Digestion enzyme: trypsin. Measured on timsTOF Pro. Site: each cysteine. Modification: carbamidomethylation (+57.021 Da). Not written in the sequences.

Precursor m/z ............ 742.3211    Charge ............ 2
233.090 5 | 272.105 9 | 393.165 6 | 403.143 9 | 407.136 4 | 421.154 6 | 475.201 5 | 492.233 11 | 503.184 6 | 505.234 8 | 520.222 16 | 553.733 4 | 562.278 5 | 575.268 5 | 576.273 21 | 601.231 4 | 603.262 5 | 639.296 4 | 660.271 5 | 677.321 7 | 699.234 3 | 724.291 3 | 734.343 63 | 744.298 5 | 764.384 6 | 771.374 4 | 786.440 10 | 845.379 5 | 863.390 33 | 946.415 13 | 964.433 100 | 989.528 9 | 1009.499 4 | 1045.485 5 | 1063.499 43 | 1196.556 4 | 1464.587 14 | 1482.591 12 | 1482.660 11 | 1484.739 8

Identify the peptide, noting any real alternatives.
1. GMTMVTEGTASQDR | highly likely

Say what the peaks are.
{"y9": 964.43, "y7": 734.34, "y10": 1063.50, "y8": 863.39, "y5": 576.27, "b5": 520.22, "y9-H2O": 946.42, "a5": 492.23, "b4-H2O": 403.14, "b3-H2O": 272.11, "y4": 505.23, "y6": 677.32, "a4": 393.17, "b4": 421.15, "y10-H2O": 1045.49, "y8-H2O": 845.38, "b6-H2O": 603.26, "y12-H2O++": 639.30}

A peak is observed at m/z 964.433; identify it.
m/z 964.433 is due to y9, that is, the last 9 residues (TEGTASQDR), charge 1+.

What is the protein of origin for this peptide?
TNFR-Cys domain-containing protein (GSONMT00048383001, A0A060XEA9, Oncorhynchus mykiss), residues 116 to 129 (other genes whose proteins hold it: 1).

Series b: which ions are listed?
b4 and b5.